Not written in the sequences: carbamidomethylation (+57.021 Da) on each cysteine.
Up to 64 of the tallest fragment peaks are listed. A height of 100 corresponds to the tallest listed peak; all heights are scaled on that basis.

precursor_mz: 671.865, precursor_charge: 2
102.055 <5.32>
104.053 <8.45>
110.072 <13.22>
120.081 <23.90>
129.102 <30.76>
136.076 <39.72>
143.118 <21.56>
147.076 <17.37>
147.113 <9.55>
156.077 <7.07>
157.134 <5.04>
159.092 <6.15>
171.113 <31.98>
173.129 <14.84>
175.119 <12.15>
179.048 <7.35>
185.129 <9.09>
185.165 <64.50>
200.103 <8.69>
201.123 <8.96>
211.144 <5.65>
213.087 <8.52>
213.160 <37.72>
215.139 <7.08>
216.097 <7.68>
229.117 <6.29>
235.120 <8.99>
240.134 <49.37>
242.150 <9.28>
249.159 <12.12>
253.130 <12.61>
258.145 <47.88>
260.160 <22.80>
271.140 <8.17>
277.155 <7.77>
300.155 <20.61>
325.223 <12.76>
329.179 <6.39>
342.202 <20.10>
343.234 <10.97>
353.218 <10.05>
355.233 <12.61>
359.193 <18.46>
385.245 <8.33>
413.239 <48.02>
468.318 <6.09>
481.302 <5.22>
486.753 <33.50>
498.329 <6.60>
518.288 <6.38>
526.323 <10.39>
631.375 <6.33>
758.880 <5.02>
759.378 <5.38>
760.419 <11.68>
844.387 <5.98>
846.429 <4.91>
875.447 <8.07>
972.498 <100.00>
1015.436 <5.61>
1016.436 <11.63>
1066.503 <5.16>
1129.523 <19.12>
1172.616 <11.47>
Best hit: VASLPDEITLER
Assignment confidence: confident
PTMs: none
Formula: C58H99N15O21
Monoisotopic mass: 1341.7140 Da
Explained intensity: 34%
Backbone bonds with an ion: 8 of 11
From protein: Uncharacterized protein (NEMVEDRAFT_v1g220176, A7SZY7)
Protein's organism: Nematostella vectensis
Precursor neutral mass: 1341.715 Da
Residues whose order the peaks leave open: V1-A2, T9-E11
Marked peaks: 175.119 y1 +R; 518.288 y4 +TLE; 631.375 y5 +I; 760.419 y6 +E; 875.447 y7 +D; 972.498 y8 +P; 486.753 y8 2+; 1172.616 y10 +SL; 171.113 b2 +VA; 258.145 b3 +S; 240.134 b3-H2O; 353.218 b4-H2O; 143.118 a2; 102.055 E immonium

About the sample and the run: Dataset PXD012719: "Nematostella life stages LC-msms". Material from Nematostella vectensis was analysed. Proteolytic enzyme: trypsin. Recorded with HCD fragmentation (instrument: Q Exactive).